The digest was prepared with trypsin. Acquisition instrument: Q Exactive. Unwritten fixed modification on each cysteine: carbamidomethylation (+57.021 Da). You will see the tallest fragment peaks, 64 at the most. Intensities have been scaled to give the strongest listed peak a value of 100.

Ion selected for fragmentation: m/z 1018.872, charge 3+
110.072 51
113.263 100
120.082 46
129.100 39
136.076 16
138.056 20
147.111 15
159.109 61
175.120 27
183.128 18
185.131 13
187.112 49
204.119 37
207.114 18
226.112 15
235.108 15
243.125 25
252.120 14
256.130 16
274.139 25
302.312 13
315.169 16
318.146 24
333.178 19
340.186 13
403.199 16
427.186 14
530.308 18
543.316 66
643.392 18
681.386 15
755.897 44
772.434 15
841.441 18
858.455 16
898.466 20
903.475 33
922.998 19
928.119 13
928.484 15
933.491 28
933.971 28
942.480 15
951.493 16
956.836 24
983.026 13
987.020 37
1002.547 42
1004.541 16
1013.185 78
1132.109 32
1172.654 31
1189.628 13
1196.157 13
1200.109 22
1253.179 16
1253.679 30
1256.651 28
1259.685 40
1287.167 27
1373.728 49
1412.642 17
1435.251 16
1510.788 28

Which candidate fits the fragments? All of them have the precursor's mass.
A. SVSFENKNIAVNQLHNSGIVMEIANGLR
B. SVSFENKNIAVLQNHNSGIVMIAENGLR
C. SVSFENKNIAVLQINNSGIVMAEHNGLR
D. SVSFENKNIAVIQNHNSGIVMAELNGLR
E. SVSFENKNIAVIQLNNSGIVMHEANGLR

Candidate A, SVSFENKNIAVNQLHNSGIVMEIANGLR.

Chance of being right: 99%
Annotation:
Imm-H: 110.072
y13: 1373.728
Imm-F: 120.082
y14(2+): 755.897
y9: 1002.547
y12: 1259.685
y8: 903.475
y21(2+): 1132.109
y11: 1172.654
y23(2+)+i: 1253.679
y14: 1510.788
y17(2+): 933.491
y1: 175.120
b3: 274.139
y26(3+): 956.836
b16(2+): 898.466
b15(2+): 841.441
y5: 530.308
int. SF-28: 207.114
y6: 643.392
b4-18: 403.199
y23(2+): 1253.179
b3-18: 256.130
y7: 772.434
int. SF: 235.108
y18(2+): 983.026
y22(2+): 1196.157
b11: 1189.628
int. IA: 185.131